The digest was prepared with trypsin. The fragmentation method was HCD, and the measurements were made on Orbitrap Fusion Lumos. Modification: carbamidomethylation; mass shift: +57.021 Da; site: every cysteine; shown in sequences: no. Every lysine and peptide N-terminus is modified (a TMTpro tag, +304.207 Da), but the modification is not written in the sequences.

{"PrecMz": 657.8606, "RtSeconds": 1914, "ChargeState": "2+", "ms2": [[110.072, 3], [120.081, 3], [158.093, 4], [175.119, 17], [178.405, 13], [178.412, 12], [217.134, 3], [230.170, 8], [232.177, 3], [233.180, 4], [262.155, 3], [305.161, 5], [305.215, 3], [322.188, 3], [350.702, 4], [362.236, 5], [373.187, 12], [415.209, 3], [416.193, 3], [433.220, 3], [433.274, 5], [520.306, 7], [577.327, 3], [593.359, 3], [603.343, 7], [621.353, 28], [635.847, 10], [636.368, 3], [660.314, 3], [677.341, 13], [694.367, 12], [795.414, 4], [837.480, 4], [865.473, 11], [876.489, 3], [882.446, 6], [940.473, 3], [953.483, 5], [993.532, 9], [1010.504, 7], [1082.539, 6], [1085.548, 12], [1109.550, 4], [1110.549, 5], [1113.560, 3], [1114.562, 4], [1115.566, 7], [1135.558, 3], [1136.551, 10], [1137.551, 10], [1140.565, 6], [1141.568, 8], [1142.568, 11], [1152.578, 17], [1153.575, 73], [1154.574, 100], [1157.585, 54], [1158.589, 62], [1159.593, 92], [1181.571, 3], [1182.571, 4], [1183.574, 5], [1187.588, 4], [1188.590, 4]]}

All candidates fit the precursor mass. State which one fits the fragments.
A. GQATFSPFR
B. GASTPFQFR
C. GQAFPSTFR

Best fit: B

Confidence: confident, 99%
Peaks accounted for: y1 at 175.119; y2 at 322.188; y5 at 694.367; y6 at 795.414; y7 at 882.446; y8 at 953.483; b1 at 362.236; b2 at 433.274; b3 at 520.306; b4 at 621.353; b6 at 865.473; b7 at 993.532; y1-NH3 at 158.093; y2-NH3 at 305.161; y3-NH3 at 433.220; y5-NH3 at 677.341; b4-H2O at 603.343; a4 at 593.359; a6 at 837.480; imm. F at 120.081; whole tag at 305.215